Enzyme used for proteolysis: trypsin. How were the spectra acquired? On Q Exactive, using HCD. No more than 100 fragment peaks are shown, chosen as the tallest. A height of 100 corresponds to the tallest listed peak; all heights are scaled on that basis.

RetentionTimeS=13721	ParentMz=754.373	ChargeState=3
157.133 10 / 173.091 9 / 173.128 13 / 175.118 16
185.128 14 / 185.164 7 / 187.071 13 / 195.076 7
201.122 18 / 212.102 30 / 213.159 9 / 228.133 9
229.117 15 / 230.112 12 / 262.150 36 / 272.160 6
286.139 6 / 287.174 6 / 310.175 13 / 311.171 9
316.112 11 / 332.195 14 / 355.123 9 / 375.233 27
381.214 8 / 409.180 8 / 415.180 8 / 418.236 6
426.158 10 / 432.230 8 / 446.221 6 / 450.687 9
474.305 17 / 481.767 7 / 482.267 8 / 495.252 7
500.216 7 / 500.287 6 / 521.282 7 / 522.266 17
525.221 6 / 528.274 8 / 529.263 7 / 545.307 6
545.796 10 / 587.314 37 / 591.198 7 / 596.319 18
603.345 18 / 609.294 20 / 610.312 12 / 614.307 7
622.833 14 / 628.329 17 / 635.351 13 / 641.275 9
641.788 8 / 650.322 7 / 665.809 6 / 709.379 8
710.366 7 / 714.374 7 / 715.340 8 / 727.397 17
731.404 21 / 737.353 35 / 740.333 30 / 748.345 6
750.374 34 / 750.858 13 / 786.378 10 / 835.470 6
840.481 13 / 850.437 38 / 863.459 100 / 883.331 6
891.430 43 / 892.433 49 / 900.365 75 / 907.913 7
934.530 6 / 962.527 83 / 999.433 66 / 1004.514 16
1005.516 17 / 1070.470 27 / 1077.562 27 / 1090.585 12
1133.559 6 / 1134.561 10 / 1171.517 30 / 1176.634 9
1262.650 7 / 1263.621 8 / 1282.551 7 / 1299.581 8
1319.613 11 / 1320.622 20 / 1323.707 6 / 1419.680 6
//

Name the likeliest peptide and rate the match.
N(deam)GVHIIDLVQTAVC(cam)MNNAYK
ID confidence: 0.95

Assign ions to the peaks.
173.091	internal TA
185.164	internal LV-CO
201.122	internal ID-CO
212.102	internal QT-H2O
213.159	internal LV
228.133	internal VQ
229.117	internal ID
230.112	internal QT
272.160	internal TAV
310.175	y2
381.214	y3
409.180	b4
432.230	b8(2+)
450.687	y7(2+)
481.767	b9(2+)
482.267	b9(2+) iso1
495.252	y4
500.216	y8(2+)
522.266	b5
545.796	b10(2+)
587.314	b11-H2O(2+)
596.319	b11(2+)
609.294	y5
622.833	b12-H2O(2+)
635.351	b6
740.333	y6
750.374	b7
863.459	b8
883.331	y7-NH3
900.365	y7
934.530	a9
962.527	b9
999.433	y8
1070.470	y9
1090.585	b10
1171.517	y10
1282.551	y11-NH3
1299.581	y11

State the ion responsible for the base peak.
Assignment for m/z 863.459: b8, i.e. the first 8 residues (NGVHIIDL), charge 1+.